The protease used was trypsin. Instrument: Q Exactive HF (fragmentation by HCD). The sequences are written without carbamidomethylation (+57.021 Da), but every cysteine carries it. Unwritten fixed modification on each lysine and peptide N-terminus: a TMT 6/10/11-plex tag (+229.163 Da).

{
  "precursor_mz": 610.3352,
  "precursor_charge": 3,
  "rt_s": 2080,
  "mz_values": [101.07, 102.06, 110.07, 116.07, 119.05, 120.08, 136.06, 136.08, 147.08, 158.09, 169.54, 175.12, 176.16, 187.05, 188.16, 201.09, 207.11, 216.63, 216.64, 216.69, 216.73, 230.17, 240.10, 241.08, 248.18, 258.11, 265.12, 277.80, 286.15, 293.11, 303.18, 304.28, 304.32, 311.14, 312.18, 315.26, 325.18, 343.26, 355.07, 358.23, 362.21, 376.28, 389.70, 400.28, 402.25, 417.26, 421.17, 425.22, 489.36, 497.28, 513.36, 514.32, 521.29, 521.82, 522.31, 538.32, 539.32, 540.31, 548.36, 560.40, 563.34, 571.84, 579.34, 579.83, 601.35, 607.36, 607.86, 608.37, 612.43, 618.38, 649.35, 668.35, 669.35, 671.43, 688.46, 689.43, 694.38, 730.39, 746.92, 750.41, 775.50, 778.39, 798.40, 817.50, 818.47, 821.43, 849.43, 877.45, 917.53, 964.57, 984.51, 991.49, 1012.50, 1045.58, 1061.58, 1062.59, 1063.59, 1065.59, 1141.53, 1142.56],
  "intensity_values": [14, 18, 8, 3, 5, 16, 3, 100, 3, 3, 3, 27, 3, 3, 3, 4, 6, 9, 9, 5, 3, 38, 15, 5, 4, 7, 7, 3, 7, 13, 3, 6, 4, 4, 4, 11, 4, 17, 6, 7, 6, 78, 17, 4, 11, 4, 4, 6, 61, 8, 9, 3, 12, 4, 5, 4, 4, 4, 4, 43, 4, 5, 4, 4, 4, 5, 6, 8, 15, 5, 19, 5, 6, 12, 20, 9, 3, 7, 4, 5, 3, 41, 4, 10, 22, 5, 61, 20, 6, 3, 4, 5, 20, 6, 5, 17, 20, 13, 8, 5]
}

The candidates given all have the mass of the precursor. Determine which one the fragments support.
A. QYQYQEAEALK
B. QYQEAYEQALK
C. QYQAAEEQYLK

Which one? B, QYQEAYEQALK. Matches (b and y ions) = 7 for A, 12 for B and 5 for C.

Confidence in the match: firm
Peak identities:
- 136.08: Imm-Y
- 376.28: y1+
- 489.36: y2+
- 849.43: b5+
- 560.40: y3+
- 778.39: b4+
- 230.17: tag ion
- 688.46: y4+
- 1012.50: b6+
- 649.35: b3+
- 102.06: Imm-E
- 240.10: internal QE-H2O
- 101.07: Imm-Q
- 293.11: internal YE
- 521.29: b2+
- 671.43: y4-NH3+
- 817.50: y5+
- 1141.53: b7+
- 358.23: b1+
- 265.12: internal YE-CO
- 258.11: internal QE
- 821.43: a5+
- 421.17: internal YQE
- 201.09: internal EA
- 984.51: a6+
Likely co-fragmented peptide: LFGAAEVQR (2+), giving y1+ 175.12, y2+ 303.18, y3+ 402.25, b4+ 618.38, y7+ 730.39, b6+ 818.47, y8+ 877.45, b7+ 917.53